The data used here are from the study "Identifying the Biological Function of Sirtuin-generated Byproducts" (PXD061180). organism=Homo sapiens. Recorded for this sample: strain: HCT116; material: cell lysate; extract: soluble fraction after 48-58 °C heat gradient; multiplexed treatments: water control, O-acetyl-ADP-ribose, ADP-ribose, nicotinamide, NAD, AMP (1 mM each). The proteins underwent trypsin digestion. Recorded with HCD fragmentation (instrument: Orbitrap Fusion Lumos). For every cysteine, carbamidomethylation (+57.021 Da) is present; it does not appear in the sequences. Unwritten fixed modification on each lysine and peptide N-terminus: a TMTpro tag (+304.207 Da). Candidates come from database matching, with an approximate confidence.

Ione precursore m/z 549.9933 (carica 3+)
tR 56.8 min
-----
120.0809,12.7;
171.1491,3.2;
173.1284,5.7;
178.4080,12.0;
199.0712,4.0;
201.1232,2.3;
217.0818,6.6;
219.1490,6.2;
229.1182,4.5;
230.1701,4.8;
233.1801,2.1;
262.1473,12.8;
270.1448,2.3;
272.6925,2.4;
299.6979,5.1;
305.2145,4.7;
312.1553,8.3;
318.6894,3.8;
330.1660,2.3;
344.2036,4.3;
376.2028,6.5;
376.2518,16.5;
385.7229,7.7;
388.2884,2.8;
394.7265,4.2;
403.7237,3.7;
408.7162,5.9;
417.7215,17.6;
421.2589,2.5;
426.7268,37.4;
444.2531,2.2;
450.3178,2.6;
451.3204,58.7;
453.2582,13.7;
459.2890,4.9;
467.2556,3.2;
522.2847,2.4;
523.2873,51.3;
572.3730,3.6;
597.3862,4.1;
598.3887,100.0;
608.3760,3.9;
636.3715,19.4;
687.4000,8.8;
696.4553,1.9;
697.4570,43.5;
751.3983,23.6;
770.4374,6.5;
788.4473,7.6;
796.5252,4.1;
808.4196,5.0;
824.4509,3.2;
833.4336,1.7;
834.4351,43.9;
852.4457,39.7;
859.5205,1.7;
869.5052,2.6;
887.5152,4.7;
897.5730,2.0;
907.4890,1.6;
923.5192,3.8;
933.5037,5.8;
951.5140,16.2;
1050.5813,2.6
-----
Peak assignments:
451.3204  y1
598.3887  y2
299.6979  y2(2+)
697.4570  y3
796.5252  y4
897.5730  y5
376.2518  b1
523.2873  b2
636.3715  b3
751.3983  b4
852.4457  b5
951.5140  b6
1050.5813  b7
459.2890  b2-CH4SO
572.3730  b3-CH4SO
687.4000  b4-CH4SO
788.4473  b5-CH4SO
834.4351  b5-H2O
887.5152  b6-CH4SO
933.5037  b6-H2O
608.3760  a3
824.4509  a5
923.5192  a6
173.1284  internal TV-CO
199.0712  internal DT-H2O
201.1232  internal TV
217.0818  internal DT
229.1182  internal LD
312.1553  internal LDT-H2O
330.1660  internal LDT
120.0809  imm F
305.2145  tag ion
Plausible peptides:
1. AM(ox)LDTVVFK (0.99)
PTMs: oxidation on M2; Precursor mass error: +1.1 ppm; Matched intensity: 73%; Backbone bonds with an ion: 8 of 8; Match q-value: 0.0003; From protein: 26S proteasome non-ATPase regulatory subunit 14 (PSMD14, O00487); Residues: 302-310; Species: Homo sapiens; Cleavage: one end was not made by the enzyme; Residues whose order the peaks leave open: none